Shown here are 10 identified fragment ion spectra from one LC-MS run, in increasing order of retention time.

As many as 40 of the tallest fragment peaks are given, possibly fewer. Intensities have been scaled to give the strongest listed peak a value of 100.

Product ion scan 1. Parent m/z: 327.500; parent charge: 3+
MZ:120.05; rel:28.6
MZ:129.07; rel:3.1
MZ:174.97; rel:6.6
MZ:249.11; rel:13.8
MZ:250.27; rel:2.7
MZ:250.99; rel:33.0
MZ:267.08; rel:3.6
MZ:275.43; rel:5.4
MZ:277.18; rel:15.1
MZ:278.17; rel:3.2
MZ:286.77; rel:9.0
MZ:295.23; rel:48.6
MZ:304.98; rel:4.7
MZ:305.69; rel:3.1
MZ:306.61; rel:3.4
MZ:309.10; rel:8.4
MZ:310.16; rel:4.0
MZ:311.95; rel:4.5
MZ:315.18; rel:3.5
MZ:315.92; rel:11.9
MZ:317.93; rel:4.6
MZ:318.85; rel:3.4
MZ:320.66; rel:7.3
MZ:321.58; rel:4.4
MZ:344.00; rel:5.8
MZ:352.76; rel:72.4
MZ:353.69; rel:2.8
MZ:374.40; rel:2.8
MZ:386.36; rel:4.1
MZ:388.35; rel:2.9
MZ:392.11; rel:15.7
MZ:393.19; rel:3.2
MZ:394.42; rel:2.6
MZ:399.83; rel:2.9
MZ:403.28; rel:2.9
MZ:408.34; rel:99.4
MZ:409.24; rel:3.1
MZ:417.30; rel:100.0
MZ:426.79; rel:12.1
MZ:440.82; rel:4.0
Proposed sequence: FEDWQKK
Certainty: near certain, 99%
Alternatives: none
Mods: none; Intensity explained: 52%; Cleavages seen: 4 of 6
Fragment annotation: 403.28: y3; 295.23: y4^2; 352.76: y5^2; 417.30: y6^2; 277.18: b2; 392.11: b3; 249.11: a2; 120.05: Imm-F; 393.19: b3+i

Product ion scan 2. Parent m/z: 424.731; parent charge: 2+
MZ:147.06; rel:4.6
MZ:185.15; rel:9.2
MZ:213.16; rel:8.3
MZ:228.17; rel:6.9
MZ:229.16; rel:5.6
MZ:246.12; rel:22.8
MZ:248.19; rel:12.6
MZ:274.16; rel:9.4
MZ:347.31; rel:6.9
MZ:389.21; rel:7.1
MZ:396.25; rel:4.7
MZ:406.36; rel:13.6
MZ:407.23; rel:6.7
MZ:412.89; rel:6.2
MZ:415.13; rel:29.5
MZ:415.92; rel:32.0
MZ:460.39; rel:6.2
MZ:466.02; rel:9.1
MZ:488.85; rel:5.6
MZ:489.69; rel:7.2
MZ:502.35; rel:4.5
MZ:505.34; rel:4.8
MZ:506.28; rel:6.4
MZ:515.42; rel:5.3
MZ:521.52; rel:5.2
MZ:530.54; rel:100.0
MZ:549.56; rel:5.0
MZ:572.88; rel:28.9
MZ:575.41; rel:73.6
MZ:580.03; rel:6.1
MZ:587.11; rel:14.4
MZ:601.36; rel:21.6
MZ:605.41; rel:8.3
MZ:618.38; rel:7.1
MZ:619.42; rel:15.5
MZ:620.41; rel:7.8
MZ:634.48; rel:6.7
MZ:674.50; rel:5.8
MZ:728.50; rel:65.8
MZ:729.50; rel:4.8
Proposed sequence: C[Propionamide]VDIVTK
Certainty: near certain, 99%
Alternatives: none
Mods: propionamide on C1; Intensity explained: 33%; Cleavages seen: 5 of 6
Fragment annotation: 248.19: y2; 347.31: y3; 460.39: y4; 575.41: y5; 674.50: y6; 274.16: b2; 389.21: b3; 502.35: b4; 601.36: b5; 246.12: a2; 415.92: parent-18^2

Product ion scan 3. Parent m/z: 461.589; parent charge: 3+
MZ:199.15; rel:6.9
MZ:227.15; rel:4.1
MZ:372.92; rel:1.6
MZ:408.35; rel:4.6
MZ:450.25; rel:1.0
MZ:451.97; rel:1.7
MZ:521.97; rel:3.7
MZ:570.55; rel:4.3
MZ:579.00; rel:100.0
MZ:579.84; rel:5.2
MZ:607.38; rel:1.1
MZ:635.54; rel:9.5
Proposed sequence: LINNIAHGEVFR
Certainty: near certain, 99%
Alternatives: none
Mods: none; Intensity explained: 87%; Cleavages seen: 4 of 11
Fragment annotation: 607.38: y5; 521.97: y9^2; 579.00: y10^2; 635.54: y11^2; 227.15: b2; 199.15: a2

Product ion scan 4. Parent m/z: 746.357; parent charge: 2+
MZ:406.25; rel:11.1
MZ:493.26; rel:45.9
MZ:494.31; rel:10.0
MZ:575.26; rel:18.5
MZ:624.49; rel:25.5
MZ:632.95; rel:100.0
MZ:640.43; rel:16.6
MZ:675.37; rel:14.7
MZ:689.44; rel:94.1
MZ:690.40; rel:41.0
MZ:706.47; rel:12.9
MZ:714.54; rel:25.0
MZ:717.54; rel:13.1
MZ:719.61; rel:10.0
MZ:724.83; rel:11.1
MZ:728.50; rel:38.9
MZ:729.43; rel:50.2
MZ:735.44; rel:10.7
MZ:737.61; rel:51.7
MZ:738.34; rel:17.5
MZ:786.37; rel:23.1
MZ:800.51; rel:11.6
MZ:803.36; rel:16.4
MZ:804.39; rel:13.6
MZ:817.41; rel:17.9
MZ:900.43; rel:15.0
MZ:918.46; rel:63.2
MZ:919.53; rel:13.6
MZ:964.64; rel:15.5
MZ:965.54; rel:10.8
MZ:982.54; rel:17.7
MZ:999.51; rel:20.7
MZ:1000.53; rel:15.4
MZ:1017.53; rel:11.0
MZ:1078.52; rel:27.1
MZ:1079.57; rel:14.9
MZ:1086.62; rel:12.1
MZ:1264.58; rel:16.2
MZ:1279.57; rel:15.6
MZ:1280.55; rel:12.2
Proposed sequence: INWNM[Oxidation]QPVSMQK
Certainty: near certain, 99%
Alternatives: none
Mods: oxidation on M5; Intensity explained: 59%; Cleavages seen: 7 of 11
Fragment annotation: 406.25: y3; 493.26: y4; 689.44: y6; 817.41: y7; 1078.52: y9; 1264.58: y10; 632.95: y10^2; 675.37: b5; 803.36: b6; 900.43: b7; 999.51: b8; 1086.62: b9; 575.26: y5-17; 786.37: b6-17; 982.54: b8-17; 737.61: parent-18^2; 494.31: y4+i; 690.40: y6+i; 1000.53: b8+i; 1079.57: y9+i

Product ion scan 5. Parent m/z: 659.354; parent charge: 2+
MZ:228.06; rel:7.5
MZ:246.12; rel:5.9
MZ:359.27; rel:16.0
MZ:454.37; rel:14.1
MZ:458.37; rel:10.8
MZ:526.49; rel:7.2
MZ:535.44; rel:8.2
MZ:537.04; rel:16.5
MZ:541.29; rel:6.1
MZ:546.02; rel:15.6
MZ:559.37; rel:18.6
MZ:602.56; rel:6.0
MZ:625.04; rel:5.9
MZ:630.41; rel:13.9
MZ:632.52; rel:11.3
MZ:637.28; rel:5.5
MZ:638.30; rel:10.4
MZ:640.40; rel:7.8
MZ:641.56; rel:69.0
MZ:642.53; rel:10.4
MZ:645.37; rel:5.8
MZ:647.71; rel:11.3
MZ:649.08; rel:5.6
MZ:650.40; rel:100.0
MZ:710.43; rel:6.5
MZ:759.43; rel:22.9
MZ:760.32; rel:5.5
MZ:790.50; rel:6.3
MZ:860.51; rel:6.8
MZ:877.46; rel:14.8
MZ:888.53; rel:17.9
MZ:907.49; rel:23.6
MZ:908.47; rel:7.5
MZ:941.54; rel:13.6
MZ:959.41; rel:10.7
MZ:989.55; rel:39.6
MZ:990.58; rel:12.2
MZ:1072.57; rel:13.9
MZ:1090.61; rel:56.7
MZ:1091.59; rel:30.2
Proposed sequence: NLTTEEATVLAR
Certainty: near certain, 99%
Alternatives: none
Mods: none; Intensity explained: 63%; Cleavages seen: 9 of 11
Fragment annotation: 246.12: y2; 359.27: y3; 458.37: y4; 630.41: y6; 759.43: y7; 888.53: y8; 989.55: y9; 1090.61: y10; 546.02: y10^2; 602.56: y11^2; 228.06: b2; 860.51: b8; 959.41: b9; 1072.57: b10; 541.29: b5-18; 941.54: b9-18; 559.37: y5 or b5; 650.40: parent-18^2; 760.32: y7+i; 990.58: y9+i; 1091.59: y10+i

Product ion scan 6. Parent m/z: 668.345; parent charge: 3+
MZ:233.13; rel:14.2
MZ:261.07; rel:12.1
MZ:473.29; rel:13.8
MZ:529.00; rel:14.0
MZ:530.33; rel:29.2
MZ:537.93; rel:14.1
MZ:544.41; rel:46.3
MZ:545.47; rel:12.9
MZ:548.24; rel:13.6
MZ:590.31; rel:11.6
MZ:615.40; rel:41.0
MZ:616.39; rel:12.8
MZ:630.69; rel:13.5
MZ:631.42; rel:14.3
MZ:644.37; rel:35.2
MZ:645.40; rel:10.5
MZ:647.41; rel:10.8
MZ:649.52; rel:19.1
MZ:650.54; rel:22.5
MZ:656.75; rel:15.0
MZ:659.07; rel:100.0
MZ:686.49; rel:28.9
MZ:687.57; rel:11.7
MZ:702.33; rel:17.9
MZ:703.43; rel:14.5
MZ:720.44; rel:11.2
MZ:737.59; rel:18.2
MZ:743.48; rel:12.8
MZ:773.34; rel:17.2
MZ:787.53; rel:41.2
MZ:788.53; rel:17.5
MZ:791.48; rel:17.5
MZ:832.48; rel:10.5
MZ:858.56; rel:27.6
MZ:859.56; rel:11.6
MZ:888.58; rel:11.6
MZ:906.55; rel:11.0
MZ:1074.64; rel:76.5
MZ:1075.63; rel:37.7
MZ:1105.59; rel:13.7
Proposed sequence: AKDAGLVEVDVYVNGPGSGR
Certainty: very likely, 90%
Alternatives: none
Mods: none; Intensity explained: 16%; Cleavages seen: 5 of 19
Fragment annotation: 473.29: y5; 530.33: y6; 644.37: y7; 743.48: y8; 906.55: y9; 630.69: b12^2; 737.59: b14^2; 645.40: y7+i

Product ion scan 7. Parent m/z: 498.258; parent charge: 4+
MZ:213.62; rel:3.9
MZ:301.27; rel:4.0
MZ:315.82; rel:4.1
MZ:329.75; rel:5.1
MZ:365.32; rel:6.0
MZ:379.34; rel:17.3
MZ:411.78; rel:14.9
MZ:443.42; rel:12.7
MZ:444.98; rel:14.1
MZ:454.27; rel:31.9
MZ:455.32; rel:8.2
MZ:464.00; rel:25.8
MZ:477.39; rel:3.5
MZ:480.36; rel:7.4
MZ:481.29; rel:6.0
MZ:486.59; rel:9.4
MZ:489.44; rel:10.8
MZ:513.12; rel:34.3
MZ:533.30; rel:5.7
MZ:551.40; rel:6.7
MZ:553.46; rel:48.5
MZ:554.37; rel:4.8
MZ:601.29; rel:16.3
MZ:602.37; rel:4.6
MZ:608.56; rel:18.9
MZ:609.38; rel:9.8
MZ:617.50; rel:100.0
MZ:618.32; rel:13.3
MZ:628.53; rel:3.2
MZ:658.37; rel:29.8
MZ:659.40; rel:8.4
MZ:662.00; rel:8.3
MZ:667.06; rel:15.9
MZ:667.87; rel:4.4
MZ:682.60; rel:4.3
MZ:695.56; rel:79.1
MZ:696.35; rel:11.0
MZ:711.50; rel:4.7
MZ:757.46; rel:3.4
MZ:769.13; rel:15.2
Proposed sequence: KDPIFGVQFHPESIM[Oxidation]TK
Certainty: very likely, 90%
Alternatives: none
Mods: oxidation on M15; Intensity explained: 75%; Cleavages seen: 5 of 16
Fragment annotation: 553.46: y9^2; 617.50: y10^2; 667.06: y11^2; 444.98: y11^3; 695.56: y12^2; 464.00: y12^3; 769.13: y13^2; 513.12: y13^3; 454.27: b4; 601.29: b5; 301.27: b5^2; 658.37: b6; 329.75: b6^2; 757.46: b7; 379.34: b7^2; 443.42: b8^2; 455.32: b4+i; 602.37: b5+i; 659.40: b6+i

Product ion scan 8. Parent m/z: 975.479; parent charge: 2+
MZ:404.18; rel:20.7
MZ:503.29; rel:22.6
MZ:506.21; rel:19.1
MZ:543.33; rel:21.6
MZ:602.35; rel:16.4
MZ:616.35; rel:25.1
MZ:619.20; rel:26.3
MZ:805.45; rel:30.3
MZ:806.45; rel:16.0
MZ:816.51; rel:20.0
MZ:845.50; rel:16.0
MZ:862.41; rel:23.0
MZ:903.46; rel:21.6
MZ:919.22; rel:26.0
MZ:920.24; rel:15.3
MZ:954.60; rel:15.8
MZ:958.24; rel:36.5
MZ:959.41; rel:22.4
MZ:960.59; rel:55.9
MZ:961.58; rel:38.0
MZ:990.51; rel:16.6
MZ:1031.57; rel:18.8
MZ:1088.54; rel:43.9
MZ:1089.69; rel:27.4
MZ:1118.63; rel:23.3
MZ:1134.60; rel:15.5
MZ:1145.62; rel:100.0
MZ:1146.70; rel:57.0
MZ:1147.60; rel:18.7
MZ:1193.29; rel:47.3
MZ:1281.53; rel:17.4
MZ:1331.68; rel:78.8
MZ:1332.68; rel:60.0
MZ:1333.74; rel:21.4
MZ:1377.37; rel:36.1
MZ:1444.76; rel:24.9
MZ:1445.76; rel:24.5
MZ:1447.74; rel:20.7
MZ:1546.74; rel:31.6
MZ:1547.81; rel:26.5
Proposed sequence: NPMYIWGGAGSSLLVNDR
Certainty: near certain, 99%
Alternatives: none
Mods: none; Intensity explained: 75%; Cleavages seen: 11 of 17
Fragment annotation: 404.18: y3; 503.29: y4; 616.35: y5; 816.51: y7; 903.46: y8; 960.59: y9; 1031.57: y10; 1088.54: y11; 1145.62: y12; 1331.68: y13; 1444.76: y14; 506.21: b4; 619.20: b5; 805.45: b6; 862.41: b7; 990.51: b9; 1134.60: b11; 1447.74: b14; 1546.74: b15; 602.35: b5-17; 845.50: b7-17; 806.45: b6+i; 961.58: y9+i; 1089.69: y11+i; 1146.70: y12+i; 1332.68: y13+i; 1445.76: y14+i; 1547.81: b15+i

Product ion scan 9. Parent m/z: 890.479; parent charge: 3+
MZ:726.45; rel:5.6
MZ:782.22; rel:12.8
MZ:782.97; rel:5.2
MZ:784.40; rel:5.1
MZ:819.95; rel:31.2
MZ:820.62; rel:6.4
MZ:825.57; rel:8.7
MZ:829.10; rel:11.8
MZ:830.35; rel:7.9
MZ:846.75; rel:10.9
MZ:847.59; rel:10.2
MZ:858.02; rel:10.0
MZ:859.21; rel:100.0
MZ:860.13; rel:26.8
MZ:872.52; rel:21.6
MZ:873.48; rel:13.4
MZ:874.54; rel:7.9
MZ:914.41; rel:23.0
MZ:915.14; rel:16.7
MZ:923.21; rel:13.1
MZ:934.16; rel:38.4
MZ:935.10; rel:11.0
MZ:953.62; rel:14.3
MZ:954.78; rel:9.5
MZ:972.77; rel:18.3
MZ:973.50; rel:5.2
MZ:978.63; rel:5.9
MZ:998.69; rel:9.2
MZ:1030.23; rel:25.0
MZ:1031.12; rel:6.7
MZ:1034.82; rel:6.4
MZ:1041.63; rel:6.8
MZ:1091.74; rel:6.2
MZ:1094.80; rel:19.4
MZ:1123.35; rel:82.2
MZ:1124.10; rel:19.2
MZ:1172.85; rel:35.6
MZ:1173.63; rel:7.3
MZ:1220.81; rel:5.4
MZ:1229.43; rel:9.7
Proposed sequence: LVIVGEDVQPPEIVAHIPALC[Propionamide]EEK
Certainty: very likely, 90%
Alternatives: none
Mods: propionamide on C21; Intensity explained: 59%; Cleavages seen: 9 of 23
Fragment annotation: 973.50: y8; 859.21: y15^2; 923.21: y16^2; 972.77: y17^2; 1030.23: y18^2; 1094.80: y19^2; 1123.35: y20^2; 1172.85: y21^2; 782.22: y21^3; 1229.43: y22^2; 819.95: y22^3; 726.45: b7; 825.57: b8; 953.62: b9; 1124.10: b21-18^2; 954.78: b9+i

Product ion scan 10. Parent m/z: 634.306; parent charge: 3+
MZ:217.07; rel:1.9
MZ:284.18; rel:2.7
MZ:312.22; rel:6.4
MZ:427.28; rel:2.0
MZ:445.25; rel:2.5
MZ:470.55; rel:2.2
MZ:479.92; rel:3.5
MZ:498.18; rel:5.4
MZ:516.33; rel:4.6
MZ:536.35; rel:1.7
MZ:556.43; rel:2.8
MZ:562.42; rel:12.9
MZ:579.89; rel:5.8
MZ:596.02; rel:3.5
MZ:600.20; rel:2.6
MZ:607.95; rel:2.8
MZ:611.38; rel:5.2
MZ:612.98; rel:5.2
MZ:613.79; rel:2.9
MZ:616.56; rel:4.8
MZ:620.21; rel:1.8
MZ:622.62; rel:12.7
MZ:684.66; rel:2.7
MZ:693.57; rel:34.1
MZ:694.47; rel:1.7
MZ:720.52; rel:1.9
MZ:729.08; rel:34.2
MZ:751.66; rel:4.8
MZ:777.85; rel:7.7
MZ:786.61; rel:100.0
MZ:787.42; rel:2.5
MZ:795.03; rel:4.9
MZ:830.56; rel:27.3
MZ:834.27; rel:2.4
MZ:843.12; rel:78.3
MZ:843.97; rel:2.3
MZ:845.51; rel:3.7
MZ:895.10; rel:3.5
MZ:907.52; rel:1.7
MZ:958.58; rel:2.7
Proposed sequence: DTLDALNSILTDMHEGR
Certainty: near certain, 99%
Alternatives: none
Mods: none; Intensity explained: 75%; Cleavages seen: 7 of 16
Fragment annotation: 845.51: y7; 958.58: y8; 479.92: y8^2; 693.57: y12^2; 729.08: y13^2; 786.61: y14^2; 843.12: y15^2; 562.42: y15^3; 445.25: b4; 516.33: b5; 830.56: b8; 312.22: b3-18

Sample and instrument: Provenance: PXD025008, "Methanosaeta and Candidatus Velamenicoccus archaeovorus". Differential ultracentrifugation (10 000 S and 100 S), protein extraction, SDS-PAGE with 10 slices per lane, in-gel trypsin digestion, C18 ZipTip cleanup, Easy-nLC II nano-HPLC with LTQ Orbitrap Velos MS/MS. Conditions of this sample: run type: fraction series; organism: Methanosaeta and Candidatus Velamenicoccus archaeovorus (enrichment culture); material: cells; medium: methanogenic medium with limonene as carbon source; fraction: gel slice 10. Proteins were cut into peptides with trypsin. For these measurements the instrument was LTQ Orbitrap Velos and fragmentation was done by CID. Low-resolution MS/MS; allow 0.5 m/z on fragment masses.